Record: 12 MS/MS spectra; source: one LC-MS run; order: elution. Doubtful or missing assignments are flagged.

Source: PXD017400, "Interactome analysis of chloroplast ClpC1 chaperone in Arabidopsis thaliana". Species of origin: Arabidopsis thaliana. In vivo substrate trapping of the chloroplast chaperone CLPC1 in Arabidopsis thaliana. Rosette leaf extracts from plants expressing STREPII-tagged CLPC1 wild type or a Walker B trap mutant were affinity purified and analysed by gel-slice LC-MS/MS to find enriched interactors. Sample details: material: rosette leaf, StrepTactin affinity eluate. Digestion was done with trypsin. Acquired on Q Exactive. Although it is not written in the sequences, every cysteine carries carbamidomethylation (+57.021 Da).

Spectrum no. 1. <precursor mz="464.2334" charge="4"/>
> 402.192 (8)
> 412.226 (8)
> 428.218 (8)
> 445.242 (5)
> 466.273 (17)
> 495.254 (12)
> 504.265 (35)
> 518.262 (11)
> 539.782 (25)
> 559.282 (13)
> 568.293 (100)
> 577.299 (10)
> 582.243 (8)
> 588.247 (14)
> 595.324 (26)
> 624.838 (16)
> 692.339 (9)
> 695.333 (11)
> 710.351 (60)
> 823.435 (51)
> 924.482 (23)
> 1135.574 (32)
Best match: GELQCIGATTLDEYRK
Estimated confidence: tentative, 50%
Also possible: GELQCIGATTIDEYRK (tentative, 50%)
Explained peaks, assuming the first: y10-H2O 2+ 568.293 | y5 710.351 | y6 823.435 | y8-H2O 2+ 504.265 | y10-H2O 1135.574 | y4 595.324 | y9-H2O 2+ 539.782 | y7 924.482 | y11-H2O 2+ 624.838 | b5 588.247 | y10 2+ 577.299 | y5-H2O 692.339 | y6 2+ 412.226 | b4 428.218

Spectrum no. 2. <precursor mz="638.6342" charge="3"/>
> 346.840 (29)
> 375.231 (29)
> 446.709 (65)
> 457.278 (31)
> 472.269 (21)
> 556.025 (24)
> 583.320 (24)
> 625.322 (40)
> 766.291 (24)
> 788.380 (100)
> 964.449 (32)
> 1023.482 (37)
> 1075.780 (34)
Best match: SASPHHGFAAYYSYVEK
Estimated confidence: fairly confident, 90%
Mods: none
Formula: C89H120N22O26
Bond coverage: 4 of 16
Explained peaks: y6 788.380 | b9 2+ 446.709 | y5 625.322 | y3 375.231

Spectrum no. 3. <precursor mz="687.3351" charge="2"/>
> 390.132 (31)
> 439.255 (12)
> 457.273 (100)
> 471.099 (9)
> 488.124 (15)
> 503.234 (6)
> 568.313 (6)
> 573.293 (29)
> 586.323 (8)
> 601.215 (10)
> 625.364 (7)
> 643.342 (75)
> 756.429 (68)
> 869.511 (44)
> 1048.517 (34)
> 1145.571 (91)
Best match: EMEDLGLEPNVK
Estimated confidence: fairly confident, 90%
Mods: none
Formula: C58H96N14O22S
Bond coverage: 5 of 11
Explained peaks: y4 457.273 | y7 756.429 | y8 869.511 | b3 390.132 | y5 586.323 | y5-H2O 568.313

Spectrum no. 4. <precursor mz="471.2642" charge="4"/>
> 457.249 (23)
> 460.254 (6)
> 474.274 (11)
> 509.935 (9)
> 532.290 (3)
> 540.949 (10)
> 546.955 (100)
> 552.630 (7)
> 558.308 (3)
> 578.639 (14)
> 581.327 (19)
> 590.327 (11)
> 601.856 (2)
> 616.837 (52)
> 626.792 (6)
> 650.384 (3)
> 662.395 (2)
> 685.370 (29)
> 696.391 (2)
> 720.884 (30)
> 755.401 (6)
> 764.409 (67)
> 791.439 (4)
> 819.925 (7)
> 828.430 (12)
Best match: LLQSAHAVDREFQVLR
Estimated confidence: confident, 99%
Mods: none
Formula: C83H136N26O24
Bond coverage: 11 of 15
Explained peaks: y13 2+ 764.409 | y10 2+ 616.837 | y12 2+ 720.884 | y11 2+ 685.370 | y11 3+ 457.249 | y9 2+ 581.327 | y14 2+ 828.430 | y15 3+ 590.327 | y7 2+ 474.274 | y13 3+ 509.935 | y14-NH3 2+ 819.925 | y14 3+ 552.630 | y13-H2O 2+ 755.401 | y6 791.439 | b14 3+ 532.290 | y5 662.395

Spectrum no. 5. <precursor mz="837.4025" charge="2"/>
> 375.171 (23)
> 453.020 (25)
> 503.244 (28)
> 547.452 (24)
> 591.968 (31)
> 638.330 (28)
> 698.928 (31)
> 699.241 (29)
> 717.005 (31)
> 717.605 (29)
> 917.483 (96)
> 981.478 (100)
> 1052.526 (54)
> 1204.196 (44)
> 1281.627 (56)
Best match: GTAYGATAPM(+15.99)VAAFSSR
Estimated confidence: fairly confident, 90%
Mods: oxidation on M10
Formula: C72H112N20O24S
Bond coverage: 4 of 16
Explained peaks: y9 981.478 | y9-CH4SO 917.483 | y13 1281.627 | y10 1052.526 | y6 638.330 | b4-H2O 375.171

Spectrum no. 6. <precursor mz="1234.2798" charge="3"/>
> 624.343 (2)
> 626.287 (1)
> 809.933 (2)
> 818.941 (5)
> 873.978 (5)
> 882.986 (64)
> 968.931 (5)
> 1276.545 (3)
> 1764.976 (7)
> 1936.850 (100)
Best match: EEYTPM(+15.99)SDHM(+15.99)SILQEITGESLIENRLVRSYK
Estimated confidence: tentative, 45%
Also possible: QTANNNTFPFLSLNMAMLSTASVSGSVDLPRGTMK (doubtful, 20%)
Explained peaks, assuming the first: b16 1936.850 | y15 2+ 882.986 | y15 1764.976 | b16 2+ 968.931 | y15-H2O 2+ 873.978

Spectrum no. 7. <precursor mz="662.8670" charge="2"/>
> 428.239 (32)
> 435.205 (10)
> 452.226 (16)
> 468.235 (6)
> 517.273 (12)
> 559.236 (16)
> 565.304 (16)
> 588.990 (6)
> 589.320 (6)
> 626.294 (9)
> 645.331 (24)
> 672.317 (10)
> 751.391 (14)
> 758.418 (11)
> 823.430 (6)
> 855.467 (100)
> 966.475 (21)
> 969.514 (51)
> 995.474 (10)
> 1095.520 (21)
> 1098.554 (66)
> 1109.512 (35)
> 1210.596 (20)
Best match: ILENPIQNLDR
Estimated confidence: confident, 99%
Mods: none
Formula: C57H97N17O19
Bond coverage: 6 of 10
Explained peaks: y7 855.467 | y9 1098.554 | y8 969.514 | y7 2+ 428.239 | y5 645.331 | y4 517.273 | y6 758.418

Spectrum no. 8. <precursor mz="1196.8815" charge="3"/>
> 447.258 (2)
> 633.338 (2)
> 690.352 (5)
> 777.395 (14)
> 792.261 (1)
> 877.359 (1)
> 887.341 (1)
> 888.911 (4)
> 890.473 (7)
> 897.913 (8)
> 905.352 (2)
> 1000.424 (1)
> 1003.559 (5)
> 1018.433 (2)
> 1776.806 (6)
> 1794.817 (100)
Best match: DDGFMLSKEALAACDVAIFIYDSSDEYSWNR
Estimated confidence: tentative, 40%
Explained peaks: b17 1794.817 | b17 2+ 897.913 | b17-H2O 1776.806 | b17-H2O 2+ 888.911 | b8-NH3 877.359

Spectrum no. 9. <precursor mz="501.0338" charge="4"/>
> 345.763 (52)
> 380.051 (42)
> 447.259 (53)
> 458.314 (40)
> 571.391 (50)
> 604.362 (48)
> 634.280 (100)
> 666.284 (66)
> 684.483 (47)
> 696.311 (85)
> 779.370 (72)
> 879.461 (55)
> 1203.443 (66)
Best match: DRRMKPSLMDSLLGLLR
Estimated confidence: tentative, 60%
Explained peaks: y5 571.391 | y6 684.483 | y4 458.314

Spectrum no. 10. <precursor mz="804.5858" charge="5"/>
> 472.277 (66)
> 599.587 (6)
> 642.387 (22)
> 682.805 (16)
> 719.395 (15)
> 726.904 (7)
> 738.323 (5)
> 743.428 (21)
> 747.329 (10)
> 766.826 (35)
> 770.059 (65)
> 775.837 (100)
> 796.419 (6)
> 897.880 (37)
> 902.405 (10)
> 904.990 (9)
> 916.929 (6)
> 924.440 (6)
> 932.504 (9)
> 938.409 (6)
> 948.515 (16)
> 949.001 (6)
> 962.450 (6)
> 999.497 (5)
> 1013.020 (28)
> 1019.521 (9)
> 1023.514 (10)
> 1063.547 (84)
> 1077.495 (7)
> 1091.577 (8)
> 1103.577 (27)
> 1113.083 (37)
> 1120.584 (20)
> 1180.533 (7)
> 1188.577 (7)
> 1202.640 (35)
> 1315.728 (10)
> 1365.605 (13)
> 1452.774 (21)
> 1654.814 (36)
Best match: GKEMSKAESETGEEGPM(+15.99)VTESDIQHIVSSWTGIPVEK
Estimated confidence: fairly confident, 90%
Mods: oxidation on M17
Formula: C170H272N44O64S2
Bond coverage: 16 of 36
Species: Arabidopsis thaliana
Explained peaks: b15 2+ 775.837 | y19 2+ 1063.547 | y4 472.277 | b17 2+ 897.880 | y20 2+ 1113.083 | y11 1202.640 | b15-H2O 2+ 766.826 | y18 2+ 1013.020 | y10 1103.577 | y6 642.387 | y7 743.428 | y13 1452.774 | b13 2+ 682.805 | y17 2+ 948.515 | b14 2+ 747.329 | y12 1315.728 | y16 2+ 904.990 | y13 2+ 726.904 | b10 1077.495 | b18-H2O 2+ 938.409 | y9-NH3 999.497 | b14-H2O 2+ 738.323

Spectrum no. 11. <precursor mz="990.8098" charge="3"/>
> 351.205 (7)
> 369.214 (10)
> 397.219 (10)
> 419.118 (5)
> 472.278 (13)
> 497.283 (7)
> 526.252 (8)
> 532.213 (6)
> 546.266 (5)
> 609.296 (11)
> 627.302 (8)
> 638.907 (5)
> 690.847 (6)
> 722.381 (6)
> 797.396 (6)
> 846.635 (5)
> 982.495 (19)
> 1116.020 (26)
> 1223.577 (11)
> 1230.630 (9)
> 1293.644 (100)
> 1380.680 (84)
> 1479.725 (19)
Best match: (-17.03)-QATLETLGYLCEEVSPDVVEQEHVNK
Estimated confidence: fairly confident, 90%
Mods: cyclisation to pyroglutamate on the N-terminus
Formula: C128H200N32O47S
Bond coverage: 8 of 25
Species: Arabidopsis thaliana
Explained peaks: y11 1293.644 | y12 1380.680 | y19 2+ 1116.020 | y8 982.495 | b6-H2O 609.296 | b6 627.302 | b5 526.252 | y4 497.283 | b7-H2O 722.381 | b8 797.396 | y12 2+ 690.847

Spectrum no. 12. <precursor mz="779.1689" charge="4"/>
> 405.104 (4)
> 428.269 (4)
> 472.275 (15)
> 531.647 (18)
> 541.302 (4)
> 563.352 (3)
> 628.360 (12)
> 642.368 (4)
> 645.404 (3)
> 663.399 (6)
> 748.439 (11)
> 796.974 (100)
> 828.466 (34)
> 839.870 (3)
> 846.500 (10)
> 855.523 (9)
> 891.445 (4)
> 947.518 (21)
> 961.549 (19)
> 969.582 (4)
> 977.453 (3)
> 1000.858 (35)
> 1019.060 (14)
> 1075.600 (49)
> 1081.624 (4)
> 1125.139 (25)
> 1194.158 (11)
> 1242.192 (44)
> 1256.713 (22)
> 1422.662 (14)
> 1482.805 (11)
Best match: ICEDIPHVLDTEVPGLAERPINIFLPR
Estimated confidence: confident, 99%
Mods: only the fixed ones
Formula: C140H225N37O41S
Bond coverage: 14 of 26
Explained peaks: y14 2+ 796.974 | y19 2+ 1075.600 | y22 2+ 1242.192 | y26 3+ 1000.858 | y22 3+ 828.466 | y20 2+ 1125.139 | y25 3+ 947.518 | y17 2+ 961.549 | y14 3+ 531.647 | y18 2+ 1019.060 | b12 1422.662 | y13 2+ 748.439 | y15 2+ 846.500 | y7-NH3 855.523 | y11 2+ 663.399 | y8 969.582 | y5 645.404 | y9 2+ 563.352